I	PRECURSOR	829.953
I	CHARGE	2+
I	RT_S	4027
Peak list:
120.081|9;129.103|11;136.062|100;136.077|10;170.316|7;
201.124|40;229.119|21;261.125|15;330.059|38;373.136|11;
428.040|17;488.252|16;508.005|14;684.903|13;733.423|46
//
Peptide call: DIVDQELLPYVQVK (prob. 0.60) / something unlisted (prob. 0.40)
Observed mass: 1657.891 Da
Annotated peaks: 129.103 y1-H2O | 136.077 imm Y | 201.124 a2 | 229.119 b2 | 373.136 int. DQE | 488.252 int. PYVQ | 733.423 y6

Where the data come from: Organism(s): Klebsiella pneumoniae. Recorded for this sample: extract: phosphopeptide enrichment. Enzyme: trypsin. The peptides were measured on TripleTOF 5600.